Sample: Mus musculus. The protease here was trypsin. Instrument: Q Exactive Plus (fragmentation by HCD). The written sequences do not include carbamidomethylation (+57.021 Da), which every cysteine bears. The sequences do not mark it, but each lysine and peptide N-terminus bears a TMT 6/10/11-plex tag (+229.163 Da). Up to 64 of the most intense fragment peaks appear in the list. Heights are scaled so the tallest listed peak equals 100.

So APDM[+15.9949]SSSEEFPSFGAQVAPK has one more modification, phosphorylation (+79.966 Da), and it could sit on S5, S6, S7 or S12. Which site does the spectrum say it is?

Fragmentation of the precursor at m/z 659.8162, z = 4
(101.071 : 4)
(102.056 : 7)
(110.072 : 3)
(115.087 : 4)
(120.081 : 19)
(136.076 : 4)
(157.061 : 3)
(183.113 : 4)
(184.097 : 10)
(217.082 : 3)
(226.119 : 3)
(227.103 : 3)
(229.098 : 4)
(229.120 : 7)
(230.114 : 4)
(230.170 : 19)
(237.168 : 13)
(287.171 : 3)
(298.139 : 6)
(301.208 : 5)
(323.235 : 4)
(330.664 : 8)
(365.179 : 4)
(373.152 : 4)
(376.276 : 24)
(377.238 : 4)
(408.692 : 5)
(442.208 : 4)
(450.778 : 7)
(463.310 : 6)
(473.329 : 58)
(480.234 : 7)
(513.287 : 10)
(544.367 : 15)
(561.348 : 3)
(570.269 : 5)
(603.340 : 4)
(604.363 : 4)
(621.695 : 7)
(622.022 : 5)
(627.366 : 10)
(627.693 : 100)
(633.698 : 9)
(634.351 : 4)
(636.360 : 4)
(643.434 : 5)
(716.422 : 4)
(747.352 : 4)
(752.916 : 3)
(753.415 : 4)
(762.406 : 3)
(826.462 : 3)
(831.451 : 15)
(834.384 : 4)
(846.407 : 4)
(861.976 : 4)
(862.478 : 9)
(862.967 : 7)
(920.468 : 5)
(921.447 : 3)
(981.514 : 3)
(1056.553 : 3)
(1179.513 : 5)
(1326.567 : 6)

APDM[+15.9949]SSSEEFPS[+79.9663]FGAQVAPK, with S12 as the site. The evidence from b9 at 1179.513 and b10 at 1326.567 fits S12 and not S7. The ions b6 at 834.384, b9 at 1179.513 and b10 at 1326.567 fit S12 and not S6. With the modification on S12 there is a fit to b6 at 834.384, b9 at 1179.513 and b10 at 1326.567; with it on S5 there is not.

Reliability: 0.95
Interpreted peaks:
- y1, 376.276
- y2, 473.329
- y2^2, 237.168
- y3, 544.367
- y4, 643.434
- b1, 301.208
- b3, 513.287
- b5, 747.352
- b6, 834.384
- b9, 1179.513
- b10, 1326.567
- Imm-Q, 101.071
- Imm-E, 102.056
- Imm-F, 120.081
- whole tag, 230.170